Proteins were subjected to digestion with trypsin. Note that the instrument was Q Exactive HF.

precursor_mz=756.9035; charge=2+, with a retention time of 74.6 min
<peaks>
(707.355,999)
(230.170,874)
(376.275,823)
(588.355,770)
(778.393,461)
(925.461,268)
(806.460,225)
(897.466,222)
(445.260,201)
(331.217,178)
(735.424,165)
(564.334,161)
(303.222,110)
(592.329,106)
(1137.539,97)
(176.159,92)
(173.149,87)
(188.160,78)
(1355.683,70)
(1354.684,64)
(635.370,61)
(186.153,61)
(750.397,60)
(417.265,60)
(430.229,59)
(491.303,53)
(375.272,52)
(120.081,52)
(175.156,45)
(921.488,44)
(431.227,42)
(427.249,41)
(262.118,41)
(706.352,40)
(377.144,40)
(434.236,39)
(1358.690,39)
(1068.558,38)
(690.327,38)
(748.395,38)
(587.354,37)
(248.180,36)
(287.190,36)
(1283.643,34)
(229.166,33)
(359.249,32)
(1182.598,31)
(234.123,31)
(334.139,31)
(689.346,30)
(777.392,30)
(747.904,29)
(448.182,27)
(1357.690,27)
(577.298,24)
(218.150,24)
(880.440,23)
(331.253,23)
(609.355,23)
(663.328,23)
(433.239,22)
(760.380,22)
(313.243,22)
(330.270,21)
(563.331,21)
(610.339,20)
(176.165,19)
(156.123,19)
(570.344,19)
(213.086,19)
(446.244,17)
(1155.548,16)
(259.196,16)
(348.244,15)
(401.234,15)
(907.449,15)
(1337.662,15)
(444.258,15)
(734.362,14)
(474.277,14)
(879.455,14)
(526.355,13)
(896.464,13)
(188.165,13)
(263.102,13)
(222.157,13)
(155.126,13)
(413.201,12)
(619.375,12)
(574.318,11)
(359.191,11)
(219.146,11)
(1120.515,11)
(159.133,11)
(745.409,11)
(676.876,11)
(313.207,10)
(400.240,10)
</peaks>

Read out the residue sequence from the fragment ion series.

The neutral mass of the precursor (m/z 756.9035, 2+) is 1511.792 Da.

The y-ion series, read from the C-terminus, with a start of 19.018 (water plus a proton):
y1 376.275: +357.257 = K(+229.16)
y2 491.303: +115.028 = D
y3 588.355: +97.052 = P
y4 735.424: +147.069 = F
y5 806.460: +71.036 = A
y6 921.488: +115.028 = D
y7 1068.558: +147.070 = F
y8 1182.598: +114.040 = N
Step from the last y ion to MH+: 330.20 = T with the terminal +229.16

b series (read from the N-terminus; start 1.007, a proton):
b1 331.217: +330.210 = T with the terminal +229.16
b2 445.260: +114.043 = N
b3 592.329: +147.069 = F
b4 707.355: +115.026 = D
b5 778.393: +71.038 = A
b6 925.461: +147.068 = F
b8 1137.539: +212.078 = tentatively D + P, order unknown
Gap between the last b ion and the whole peptide (MH+, less water): 357.25 = K(+229.16)

Assigned peptide [+229.1629]-TNFDAFPDK[+229.1629], theoretical mass 1511.803 Da.

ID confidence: 99%
Annotated peaks: immonium F 120.081; int PD 213.086; whole tag 230.170; int NF-CO 234.123; int NF 262.118; int FD 263.102; a1 303.222; b1 331.217; int FDA 334.139; y1-NH3 359.249; y1 376.275; int NFD 377.144; a2 417.265; b2-H2O 427.249; b2 445.260; int NFDA 448.182; y2-NH3 474.277; y2 491.303; a3 564.334; y3-H2O 570.344; b3-H2O 574.318; y3 588.355; b3 592.329; b4-H2O 689.346; b4-NH3 690.327; b4 707.355; y4 735.424; precursor-H2O²⁺ 747.904; precursor-NH3²⁺ 748.395; a5 750.397; b5-H2O 760.380; b5 778.393; y5 806.460; a6 897.466; b6-H2O 907.449; y6 921.488; b6 925.461; y7 1068.558; b8-NH3 1120.515; b8 1137.539; y8 1182.598